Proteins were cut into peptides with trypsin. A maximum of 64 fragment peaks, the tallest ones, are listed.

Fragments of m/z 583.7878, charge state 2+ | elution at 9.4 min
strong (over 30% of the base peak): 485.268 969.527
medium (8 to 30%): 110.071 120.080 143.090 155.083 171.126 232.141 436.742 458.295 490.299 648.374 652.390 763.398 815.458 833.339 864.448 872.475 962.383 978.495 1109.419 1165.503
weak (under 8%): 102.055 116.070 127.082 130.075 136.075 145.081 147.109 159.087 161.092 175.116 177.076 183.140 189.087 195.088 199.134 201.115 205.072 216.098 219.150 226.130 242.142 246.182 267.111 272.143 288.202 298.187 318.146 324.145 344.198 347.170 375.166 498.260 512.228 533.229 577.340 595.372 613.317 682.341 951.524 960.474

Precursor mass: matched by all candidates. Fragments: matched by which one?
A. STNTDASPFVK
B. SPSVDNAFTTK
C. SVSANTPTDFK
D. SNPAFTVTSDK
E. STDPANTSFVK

A, i.e. STNTDASPFVK. Matched b and y ions per candidate: 8 for A, 0 for B, 0 for C, 0 for D and 3 for E.

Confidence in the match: confident, 99%
Marked peaks: y2 at 246.18 | y4 at 490.30 | y5 at 577.34 | y6 at 648.37 | y7 at 763.40 | y8 at 864.45 | y9 at 978.50 | b2 at 189.09 | y9-H2O at 960.47 | a2 at 161.09 | Imm-F at 120.08